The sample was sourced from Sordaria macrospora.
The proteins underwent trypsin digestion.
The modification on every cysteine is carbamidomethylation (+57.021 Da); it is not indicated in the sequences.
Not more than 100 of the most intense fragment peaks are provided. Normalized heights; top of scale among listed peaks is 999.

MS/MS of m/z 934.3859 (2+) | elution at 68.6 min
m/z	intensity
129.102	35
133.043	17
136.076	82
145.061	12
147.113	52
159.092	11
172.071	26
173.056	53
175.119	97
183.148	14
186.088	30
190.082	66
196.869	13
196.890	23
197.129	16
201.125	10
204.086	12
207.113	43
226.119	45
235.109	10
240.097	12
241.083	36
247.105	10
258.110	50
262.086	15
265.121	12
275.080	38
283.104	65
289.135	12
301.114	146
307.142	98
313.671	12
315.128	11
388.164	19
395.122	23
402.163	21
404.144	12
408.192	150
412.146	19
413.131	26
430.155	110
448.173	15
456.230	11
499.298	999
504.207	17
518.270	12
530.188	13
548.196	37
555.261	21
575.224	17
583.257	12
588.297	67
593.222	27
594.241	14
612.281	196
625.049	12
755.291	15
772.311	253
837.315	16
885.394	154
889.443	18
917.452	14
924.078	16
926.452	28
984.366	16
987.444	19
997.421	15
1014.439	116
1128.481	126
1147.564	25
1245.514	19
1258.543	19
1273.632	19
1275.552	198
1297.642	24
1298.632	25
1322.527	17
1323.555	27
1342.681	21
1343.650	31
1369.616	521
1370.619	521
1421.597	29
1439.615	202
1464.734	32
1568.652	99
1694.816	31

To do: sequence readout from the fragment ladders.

Precursor (2+) at m/z 934.3859: neutral mass 1866.757 Da.

y series read C-terminus first; origin at water plus a proton (19.018):
y1 147.113: +128.095 = K
y2 307.142: +160.029 = C(+57.02)
y3 408.192: +101.050 = T
y4 555.261: +147.069 = F
y5 612.281: +57.020 = G
y6 772.311: +160.030 = C(+57.02)
y7 885.394: +113.083 = L/I
y8 1014.439: +129.045 = E
y9 1128.481: +114.042 = N
y10 1275.552: +147.071 = F
Last y ion to whole peptide (MH+): 592.21 = a gap, not read here

The b-ion series, read from the N-terminus, with a start of 1.007 (one proton):
b2 173.056: +172.049 = a gap, perhaps D + G
b3 301.114: +128.058 = Q
b4 430.155: +129.041 = E
b5 593.222: +163.067 = Y

Combined: <gap 172.049>QEYFNELCGFTCK. These steps give only the mass of each gap. Read L as L or I.

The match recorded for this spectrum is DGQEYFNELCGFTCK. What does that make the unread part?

172.049: DG, 172.048 by calculation
Its calculated mass is 1866.755 Da, and the precursor gives 1866.757.

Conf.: 99%
Interpreted peaks: 129.102 [y1-H2O]; 133.043 [immonium C(cam)]; 136.076 [immonium Y]; 145.061 [a2]; 147.113 [y1]; 173.056 [b2]; 283.104 [b3-H2O]; 289.135 [y2-H2O]; 301.114 [b3]; 307.142 [y2]; 315.128 [GQE internal]; 402.163 [a4]; 408.192 [y3]; 412.146 [b4-H2O]; 413.131 [b4-NH3]; 430.155 [b4]; 555.261 [y4]; 593.222 [b5]; 612.281 [y5]; 755.291 [y6-NH3]; 772.311 [y6]; 885.394 [y7]; 997.421 [y8-NH3]; 1014.439 [y8]; 1128.481 [y9]; 1275.552 [y10]; 1421.597 [y11-NH3]